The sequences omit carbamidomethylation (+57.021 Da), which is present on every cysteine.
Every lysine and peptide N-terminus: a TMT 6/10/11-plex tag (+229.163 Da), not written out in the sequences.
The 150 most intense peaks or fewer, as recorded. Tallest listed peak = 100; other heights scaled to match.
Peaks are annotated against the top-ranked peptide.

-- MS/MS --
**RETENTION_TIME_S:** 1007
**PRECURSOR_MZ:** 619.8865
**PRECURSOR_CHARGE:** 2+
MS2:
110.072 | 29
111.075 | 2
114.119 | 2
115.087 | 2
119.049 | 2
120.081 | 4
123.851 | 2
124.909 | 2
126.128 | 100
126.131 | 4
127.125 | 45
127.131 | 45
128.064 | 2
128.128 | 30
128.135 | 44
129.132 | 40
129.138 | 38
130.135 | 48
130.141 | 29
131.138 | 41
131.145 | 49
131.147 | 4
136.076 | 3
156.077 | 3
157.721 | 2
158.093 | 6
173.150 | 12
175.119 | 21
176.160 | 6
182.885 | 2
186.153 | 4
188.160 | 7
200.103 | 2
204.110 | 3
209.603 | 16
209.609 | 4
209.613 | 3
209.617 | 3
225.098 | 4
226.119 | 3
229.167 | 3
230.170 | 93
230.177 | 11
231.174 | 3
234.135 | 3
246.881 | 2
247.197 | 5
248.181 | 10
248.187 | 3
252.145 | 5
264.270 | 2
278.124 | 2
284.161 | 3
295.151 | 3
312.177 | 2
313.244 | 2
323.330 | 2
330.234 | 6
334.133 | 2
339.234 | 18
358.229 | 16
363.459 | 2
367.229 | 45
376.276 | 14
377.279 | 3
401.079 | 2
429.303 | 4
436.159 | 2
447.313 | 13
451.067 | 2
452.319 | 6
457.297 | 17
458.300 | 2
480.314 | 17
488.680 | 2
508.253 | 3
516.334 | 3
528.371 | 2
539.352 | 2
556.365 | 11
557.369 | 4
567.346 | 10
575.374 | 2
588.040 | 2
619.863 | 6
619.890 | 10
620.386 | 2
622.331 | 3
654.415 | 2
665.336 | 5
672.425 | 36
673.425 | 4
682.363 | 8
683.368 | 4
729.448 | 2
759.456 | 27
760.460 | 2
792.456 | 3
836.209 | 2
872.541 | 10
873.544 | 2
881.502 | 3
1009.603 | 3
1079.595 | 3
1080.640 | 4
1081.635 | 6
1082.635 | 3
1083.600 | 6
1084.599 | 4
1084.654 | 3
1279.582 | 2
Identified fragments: 376.276 is y1 | 447.313 is y2 | 575.374 is y3 | 672.425 is y4 | 759.456 is y5 | 872.541 is y6 | 367.229 is b1 | 480.314 is b2 | 567.346 is b3 | 792.456 is b5 | 429.303 is y2-H2O | 654.415 is y4-H2O | 339.234 is a1 | 452.319 is a2 | 539.352 is a3 | 110.072 is imm. H | 230.170 is whole tag | 126.128 is tag reporter | 126.131 is tag reporter | 127.125 is tag reporter | 127.131 is tag reporter | 128.128 is tag reporter | 128.135 is tag reporter | 129.132 is tag reporter | 129.138 is tag reporter | 130.135 is tag reporter | 130.141 is tag reporter | 131.138 is tag reporter | 131.145 is tag reporter | 131.147 is tag reporter | 111.075 is imm. H isotope | 231.174 is whole tag isotope | 377.279 is y1 isotope | 673.425 is y4 isotope | 760.460 is y5 isotope | 873.544 is y6 isotope
Candidate: HISPQAK
Match confidence: firm
Other contenders: none in contention
Mods: only the fixed ones; Precursor error: +2.9 ppm; Share of listed intensity explained: 72%; Bond coverage: 6 of 6; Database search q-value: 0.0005; Protein's organism: Homo sapiens

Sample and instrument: In terms of species, the sample is from Homo sapiens. Recorded for this sample: run type: fraction series; material: cells; fraction: 8. Protein cleavage by trypsin. MS/MS on Q Exactive HF, fragmentation by HCD.